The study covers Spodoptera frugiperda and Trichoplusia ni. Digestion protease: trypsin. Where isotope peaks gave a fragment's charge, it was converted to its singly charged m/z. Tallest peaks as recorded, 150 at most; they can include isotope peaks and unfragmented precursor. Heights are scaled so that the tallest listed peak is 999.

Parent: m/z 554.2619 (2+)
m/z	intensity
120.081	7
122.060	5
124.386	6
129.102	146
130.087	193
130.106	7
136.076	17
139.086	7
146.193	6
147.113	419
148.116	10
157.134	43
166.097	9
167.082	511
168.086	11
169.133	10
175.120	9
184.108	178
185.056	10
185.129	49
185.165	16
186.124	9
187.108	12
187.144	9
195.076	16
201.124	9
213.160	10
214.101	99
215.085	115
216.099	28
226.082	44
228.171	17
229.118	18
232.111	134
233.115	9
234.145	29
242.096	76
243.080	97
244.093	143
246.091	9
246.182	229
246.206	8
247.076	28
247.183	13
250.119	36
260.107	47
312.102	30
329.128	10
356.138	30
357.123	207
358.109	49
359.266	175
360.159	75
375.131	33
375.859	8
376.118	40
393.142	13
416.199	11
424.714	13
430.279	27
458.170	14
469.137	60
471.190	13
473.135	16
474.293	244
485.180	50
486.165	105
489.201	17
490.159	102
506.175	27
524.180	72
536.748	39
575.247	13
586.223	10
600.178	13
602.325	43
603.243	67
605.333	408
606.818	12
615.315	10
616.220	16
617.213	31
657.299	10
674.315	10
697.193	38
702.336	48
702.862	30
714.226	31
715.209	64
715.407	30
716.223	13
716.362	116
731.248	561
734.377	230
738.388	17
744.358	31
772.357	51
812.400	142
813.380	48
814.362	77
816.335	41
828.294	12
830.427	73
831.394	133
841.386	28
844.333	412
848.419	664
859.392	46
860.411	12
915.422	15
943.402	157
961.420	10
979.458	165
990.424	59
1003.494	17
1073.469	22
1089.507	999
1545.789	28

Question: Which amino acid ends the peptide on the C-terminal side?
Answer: Lysine [K].

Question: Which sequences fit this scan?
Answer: QMNEMDLVK
Estimated probability: 0.99
Next best: none found

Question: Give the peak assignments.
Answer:
129.10 y1-18
130.09 y1-17
130.11 y1-18 isotope
147.11 y1
148.12 y1 isotope
185.17 int. LV-28
201.12 int. DL-28
213.16 int. LV
216.10 int. NE-28
226.08 int. NE-18
228.17 y2-18
229.12 int. DL
232.11 a2
233.12 a2 isotope
242.10 b2-18
243.08 b2-17
244.09 int. NE
246.09 int. MN
246.18 y2
247.08 int. MD
247.18 y2 isotope
260.11 b2
356.14 b3-18
357.12 b3-17
358.11 int. EMD-18
359.27 y3
360.16 int. MDL
375.13 int. MNE
376.12 int. EMD
416.20 y7-17^2
424.71 y7^2
474.29 y4
485.18 b4-18
486.17 b4-17
489.20 int. EMDL
490.16 int. NEMD
506.18 int. MNEM
605.33 y5
616.22 b5-18
617.21 b5-17
716.36 y6-18
731.25 b6-18
734.38 y6
831.39 y7-17
844.33 b7-18
848.42 y7
943.40 b8-18
961.42 b8
979.46 y8

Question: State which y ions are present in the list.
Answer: y1, y2, y3, y4, y5, y6, y7 and y8.

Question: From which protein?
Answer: Beta-lactamase-like protein 2 homolog (LOC113501039, A0A7E5WBM1, Trichoplusia ni), residues 233 to 241.

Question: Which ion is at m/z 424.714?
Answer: Peak at m/z 424.714, assigned y7^2: the last 7 residues (NEMDLVK), charge 2+.